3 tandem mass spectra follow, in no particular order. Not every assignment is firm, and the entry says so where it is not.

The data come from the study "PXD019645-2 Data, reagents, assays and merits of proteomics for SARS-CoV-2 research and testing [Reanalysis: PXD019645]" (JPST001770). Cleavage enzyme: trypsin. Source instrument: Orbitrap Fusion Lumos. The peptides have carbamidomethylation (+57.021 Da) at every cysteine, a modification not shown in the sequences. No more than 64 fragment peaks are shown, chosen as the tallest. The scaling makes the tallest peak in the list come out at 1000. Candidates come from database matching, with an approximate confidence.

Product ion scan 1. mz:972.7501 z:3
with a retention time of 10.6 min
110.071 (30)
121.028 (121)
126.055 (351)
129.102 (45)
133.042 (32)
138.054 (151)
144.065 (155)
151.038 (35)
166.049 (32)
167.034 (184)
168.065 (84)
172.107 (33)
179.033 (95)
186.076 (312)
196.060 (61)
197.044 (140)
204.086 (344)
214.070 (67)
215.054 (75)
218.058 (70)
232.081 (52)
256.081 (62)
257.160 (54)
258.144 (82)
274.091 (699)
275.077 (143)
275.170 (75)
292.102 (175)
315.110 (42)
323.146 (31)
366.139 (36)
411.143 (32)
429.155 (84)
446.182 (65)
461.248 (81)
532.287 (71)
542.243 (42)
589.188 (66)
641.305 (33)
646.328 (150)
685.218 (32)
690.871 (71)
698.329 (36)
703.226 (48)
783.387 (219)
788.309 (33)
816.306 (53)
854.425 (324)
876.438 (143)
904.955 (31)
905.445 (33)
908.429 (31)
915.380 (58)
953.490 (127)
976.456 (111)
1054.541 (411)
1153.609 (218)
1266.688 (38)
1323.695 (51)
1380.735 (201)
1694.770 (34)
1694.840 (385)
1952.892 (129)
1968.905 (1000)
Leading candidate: CGGPGCGGLVT(O-HexNAc1Hex1NeuAc2)VAHNAWQK
Confidence: 90%
Matched intensity: 77%
Fragment assignments:
| m/z | ion |
|---|---|
| 275.170 | y2 |
| 461.248 | y3 |
| 532.287 | y4 |
| 646.328 | y5 |
| 783.387 | y6 |
| 854.425 | y7 |
| 953.490 | y8 |
| 1054.541 | y9 |
| 1153.609 | y10 |
| 1266.688 | y11 |
| 1380.735 | y13 |
| 690.871 | y13 2+ |
| 1694.840 | y16 |
| 876.438 | y17 2+ |
| 904.955 | y18 2+ |
| 218.058 | b2 |
| 275.077 | b3 |
| 429.155 | b5 |
| 589.188 | b6 |
| 703.226 | b8 |
| 816.306 | b9 |
| 915.380 | b10 |
| 129.102 | y1-H2O |
| 257.160 | y2-H2O |
| 258.144 | y2-NH3 |
| 411.143 | b5-H2O |
| 685.218 | b8-H2O |
| 133.042 | a1 |
| 138.054 | ox HexNAc fragment |
| 144.065 | ox HexNAc fragment |
| 168.065 | ox HexNAc-2H2O |
| 186.076 | ox HexNAc-H2O |
| 204.086 | ox HexNAc |
| 274.091 | ox NeuAc-H2O |
| 292.102 | ox NeuAc |
| 366.139 | ox HexHexNAc |
| 1968.905 | Y0 |
| 315.110 | internal PGC |
| 323.146 | internal AHN |
| 110.071 | immonium H |

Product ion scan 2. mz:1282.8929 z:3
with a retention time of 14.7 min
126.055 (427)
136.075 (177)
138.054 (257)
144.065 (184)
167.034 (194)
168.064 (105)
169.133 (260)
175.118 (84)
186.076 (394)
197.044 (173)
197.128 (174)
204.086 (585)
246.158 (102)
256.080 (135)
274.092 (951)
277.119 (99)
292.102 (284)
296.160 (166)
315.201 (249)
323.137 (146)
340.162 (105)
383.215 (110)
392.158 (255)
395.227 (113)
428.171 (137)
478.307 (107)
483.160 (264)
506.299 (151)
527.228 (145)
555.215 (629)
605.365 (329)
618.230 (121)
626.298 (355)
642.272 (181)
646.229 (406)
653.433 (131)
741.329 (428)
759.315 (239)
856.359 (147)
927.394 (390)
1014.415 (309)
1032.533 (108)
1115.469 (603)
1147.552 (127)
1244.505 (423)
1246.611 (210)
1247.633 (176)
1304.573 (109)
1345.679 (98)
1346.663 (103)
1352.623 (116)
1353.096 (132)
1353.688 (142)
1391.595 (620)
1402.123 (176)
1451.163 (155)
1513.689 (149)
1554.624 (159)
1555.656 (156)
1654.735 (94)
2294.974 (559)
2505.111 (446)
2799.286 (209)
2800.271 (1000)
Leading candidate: unidentified

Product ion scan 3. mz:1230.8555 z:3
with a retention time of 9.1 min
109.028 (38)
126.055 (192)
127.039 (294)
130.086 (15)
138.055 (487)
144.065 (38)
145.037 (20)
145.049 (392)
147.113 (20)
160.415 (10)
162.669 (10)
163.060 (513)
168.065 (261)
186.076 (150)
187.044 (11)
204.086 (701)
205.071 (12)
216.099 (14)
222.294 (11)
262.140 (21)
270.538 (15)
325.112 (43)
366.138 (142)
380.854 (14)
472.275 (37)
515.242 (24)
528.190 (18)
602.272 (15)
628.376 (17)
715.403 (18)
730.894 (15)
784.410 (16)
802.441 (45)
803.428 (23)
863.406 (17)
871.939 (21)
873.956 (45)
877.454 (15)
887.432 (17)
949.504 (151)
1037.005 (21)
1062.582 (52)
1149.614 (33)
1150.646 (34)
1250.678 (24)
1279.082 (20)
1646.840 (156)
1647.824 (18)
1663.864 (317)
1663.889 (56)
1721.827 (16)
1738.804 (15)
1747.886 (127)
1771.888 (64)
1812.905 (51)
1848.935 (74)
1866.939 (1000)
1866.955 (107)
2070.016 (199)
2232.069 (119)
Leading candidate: GELN(HexNAc2Hex10)TSIFSSRPIDK
Confidence: 90%
Matched intensity: 61%
Fragment assignments:
| m/z | ion |
|---|---|
| 147.113 | y1 |
| 262.140 | y2 |
| 472.275 | y4 |
| 628.376 | y5 |
| 715.403 | y6 |
| 802.441 | y7 |
| 949.504 | y8 |
| 1062.582 | y9 |
| 1149.614 | y10 |
| 1250.678 | y11 |
| 515.242 | b5 |
| 602.272 | b6 |
| 130.086 | y1-NH3 |
| 730.894 | y13-NH3 2+ |
| 138.055 | ox HexNAc fragment |
| 144.065 | ox HexNAc fragment |
| 168.065 | ox HexNAc-2H2O |
| 186.076 | ox HexNAc-H2O |
| 204.086 | ox HexNAc |
| 366.138 | ox HexHexNAc |
| 528.190 | ox Hex2HexNAc |
| 1663.864 | Y0 |
| 1866.939 | Y1 |
| 2070.016 | Y2 |
| 2232.069 | Y3 |